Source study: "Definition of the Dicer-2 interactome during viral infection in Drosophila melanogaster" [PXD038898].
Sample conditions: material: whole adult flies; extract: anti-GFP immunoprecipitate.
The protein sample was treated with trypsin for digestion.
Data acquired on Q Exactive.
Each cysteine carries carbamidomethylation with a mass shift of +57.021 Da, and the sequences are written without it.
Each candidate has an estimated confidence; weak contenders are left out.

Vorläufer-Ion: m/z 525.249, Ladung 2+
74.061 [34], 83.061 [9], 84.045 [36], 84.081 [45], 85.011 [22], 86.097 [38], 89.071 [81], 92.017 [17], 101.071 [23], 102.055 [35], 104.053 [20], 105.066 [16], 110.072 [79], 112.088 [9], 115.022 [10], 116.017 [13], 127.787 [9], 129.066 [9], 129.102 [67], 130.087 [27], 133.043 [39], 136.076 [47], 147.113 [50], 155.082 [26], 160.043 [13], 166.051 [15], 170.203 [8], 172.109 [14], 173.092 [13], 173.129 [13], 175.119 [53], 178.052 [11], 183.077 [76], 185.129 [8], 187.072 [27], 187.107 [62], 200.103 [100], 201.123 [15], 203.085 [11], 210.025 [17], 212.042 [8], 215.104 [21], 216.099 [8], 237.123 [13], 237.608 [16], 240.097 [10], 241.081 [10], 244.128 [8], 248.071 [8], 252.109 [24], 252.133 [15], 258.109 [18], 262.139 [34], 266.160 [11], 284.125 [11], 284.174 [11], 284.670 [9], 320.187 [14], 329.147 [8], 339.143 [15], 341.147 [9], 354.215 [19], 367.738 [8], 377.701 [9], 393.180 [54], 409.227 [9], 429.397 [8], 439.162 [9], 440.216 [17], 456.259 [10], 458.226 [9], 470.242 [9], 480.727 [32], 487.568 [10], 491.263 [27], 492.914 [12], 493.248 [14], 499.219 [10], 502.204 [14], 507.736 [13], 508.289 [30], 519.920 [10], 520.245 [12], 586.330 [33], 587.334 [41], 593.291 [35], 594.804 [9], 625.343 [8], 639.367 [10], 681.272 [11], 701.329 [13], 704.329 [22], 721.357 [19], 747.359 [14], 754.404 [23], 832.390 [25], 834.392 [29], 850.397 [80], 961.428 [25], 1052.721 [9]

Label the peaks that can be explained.
147.113 y(1) +K, 262.139 y(2) +D, 393.180 y(3) +M, 593.291 y(5) +SI, 721.357 y(6) +Q, 850.397 y(7) +E, 200.103 b(2) +AQ, 329.147 b(3) +E, 129.102 y(1)-H2O, 130.087 y(1)-NH3, 244.128 y(2)-H2O, 704.329 y(6)-NH3, 832.390 y(7)-H2O, 961.428 y(8)-NH3, 480.727 y(8)-H2O(2+), 183.077 b(2)-NH3, 172.109 a(2), 458.226 internal EQSI, 84.045 immonium E-H2O, 84.081 immonium K-NH3, 86.097 immonium L/I, 101.071 immonium Q, 102.055 immonium E, 104.053 immonium M

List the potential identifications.
AQEQSIMDK
ID confidence: 99%

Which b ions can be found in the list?
b2 and b3.

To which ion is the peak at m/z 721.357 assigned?
Identity of m/z 721.357: y(6) - the last 6 residues (QSIMDK), charge 1+.